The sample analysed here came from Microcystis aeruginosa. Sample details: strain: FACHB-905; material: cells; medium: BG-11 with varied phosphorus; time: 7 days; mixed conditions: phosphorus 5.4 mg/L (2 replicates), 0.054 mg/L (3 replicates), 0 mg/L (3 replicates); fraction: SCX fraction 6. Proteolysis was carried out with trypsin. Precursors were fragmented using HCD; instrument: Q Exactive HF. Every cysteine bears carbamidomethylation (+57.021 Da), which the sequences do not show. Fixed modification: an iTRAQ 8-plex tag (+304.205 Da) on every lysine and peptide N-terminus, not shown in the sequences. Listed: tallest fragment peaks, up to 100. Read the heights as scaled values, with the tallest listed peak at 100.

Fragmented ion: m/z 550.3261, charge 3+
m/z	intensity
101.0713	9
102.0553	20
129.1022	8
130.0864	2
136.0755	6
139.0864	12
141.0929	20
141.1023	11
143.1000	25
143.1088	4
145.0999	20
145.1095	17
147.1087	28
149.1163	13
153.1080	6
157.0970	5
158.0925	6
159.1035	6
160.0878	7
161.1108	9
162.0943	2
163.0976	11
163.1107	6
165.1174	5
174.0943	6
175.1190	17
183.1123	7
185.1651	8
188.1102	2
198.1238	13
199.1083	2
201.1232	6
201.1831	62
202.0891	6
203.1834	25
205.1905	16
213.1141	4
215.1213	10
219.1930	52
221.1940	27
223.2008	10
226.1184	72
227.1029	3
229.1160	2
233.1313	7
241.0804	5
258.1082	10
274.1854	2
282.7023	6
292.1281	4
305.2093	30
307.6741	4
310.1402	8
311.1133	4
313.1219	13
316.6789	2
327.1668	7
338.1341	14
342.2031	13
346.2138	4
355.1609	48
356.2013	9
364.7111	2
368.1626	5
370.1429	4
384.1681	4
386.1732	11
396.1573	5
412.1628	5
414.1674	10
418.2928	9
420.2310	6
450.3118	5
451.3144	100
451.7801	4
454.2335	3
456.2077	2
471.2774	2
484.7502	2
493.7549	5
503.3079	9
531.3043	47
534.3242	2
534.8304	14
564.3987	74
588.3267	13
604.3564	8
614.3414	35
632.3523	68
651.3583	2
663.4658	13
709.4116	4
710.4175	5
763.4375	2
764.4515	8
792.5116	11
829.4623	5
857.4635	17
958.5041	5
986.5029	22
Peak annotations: 451.3144 -> y1, 564.3987 -> y2, 282.7023 -> y2 2+, 663.4658 -> y3, 792.5116 -> y4, 531.3043 -> b2, 632.3523 -> b3, 857.4635 -> b5, 986.5029 -> b6, 451.7801 -> y5-H2O 2+, 614.3414 -> b3-H2O, 503.3079 -> a2, 604.3564 -> a3, 829.4623 -> a5, 958.5041 -> a6, 327.1668 -> int(TPQ), 355.1609 -> int(PQE), 456.2077 -> int(ETPQ), 101.0713 -> immonium Q, 102.0553 -> immonium E, 305.2093 -> tag ion
Putative peptide: PETPQEVLK
Conf.: secure, 99%
Chemical formula: C60[13C]14H125N17[15N]2O22 | Calculated mass: 1647.9657 Da | Mass error: -5.6 ppm | Protein's organism: Microcystis aeruginosa | Precursor neutral mass: 1647.956 Da | Residues whose order the peaks leave open: P1-E2, P4-Q5